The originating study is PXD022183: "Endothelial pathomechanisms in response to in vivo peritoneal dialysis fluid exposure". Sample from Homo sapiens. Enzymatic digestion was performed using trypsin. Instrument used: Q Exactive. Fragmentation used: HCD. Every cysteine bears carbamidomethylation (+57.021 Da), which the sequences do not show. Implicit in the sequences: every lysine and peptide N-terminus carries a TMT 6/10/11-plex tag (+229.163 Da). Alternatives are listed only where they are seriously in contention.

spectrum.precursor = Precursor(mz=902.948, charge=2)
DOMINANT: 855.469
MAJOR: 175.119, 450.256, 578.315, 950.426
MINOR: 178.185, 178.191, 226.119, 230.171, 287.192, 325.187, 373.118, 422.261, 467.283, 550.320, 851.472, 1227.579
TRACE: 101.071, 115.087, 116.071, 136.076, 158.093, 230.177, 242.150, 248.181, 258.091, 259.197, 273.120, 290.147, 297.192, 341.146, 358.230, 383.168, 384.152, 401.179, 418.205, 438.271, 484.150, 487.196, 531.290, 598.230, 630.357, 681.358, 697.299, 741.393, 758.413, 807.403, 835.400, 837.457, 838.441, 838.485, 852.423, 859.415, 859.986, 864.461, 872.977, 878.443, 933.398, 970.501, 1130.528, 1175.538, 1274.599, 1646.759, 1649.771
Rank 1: GYQPCDPQVIQDR (near certain, 99%)
PTMs: only the fixed ones
Formula: C74[13C]4H122N21[15N]O25S
Theoretical neutral mass: 1803.8777 Da
Explained intensity: 83%
Backbone bonds with an ion: 12 of 12
Protein match: Spectrin beta chain, erythrocytic (SPTB, P11277)
Residues: 599-611
Species: Homo sapiens
Assigned peaks: imm. Q at 101.071, imm. Y at 136.076, y(1)-NH3 at 158.093, y(1) at 175.119, int(QP) at 226.119, whole tag at 230.171, int(IQ) at 242.150, int(PC) at 258.091, a(1) at 259.197, y(2)-NH3 at 273.120, b(1) at 287.192, y(2) at 290.147, int(PQV) at 325.187, int(DPQ) at 341.146, int(PCD) at 373.118, y(3)-NH3 at 401.179, y(3) at 418.205, a(2) at 422.261, int(PQVI) at 438.271, b(2) at 450.256, y(4) at 531.290, a(3) at 550.320, b(3) at 578.315, int(PCDPQ) at 598.230, y(5) at 630.357, int(PQVIQD) at 681.358, int(PCDPQV) at 697.299, y(6)-NH3 at 741.393, y(6) at 758.413, a(5) at 807.403, b(5) at 835.400, y(7)-H2O at 837.457, y(7)-NH3 at 838.441, y(7) at 855.469, b(6)-NH3 at 933.398, b(6) at 950.426, y(8) at 970.501, y(9) at 1130.528, b(8) at 1175.538, y(10) at 1227.579, b(9) at 1274.599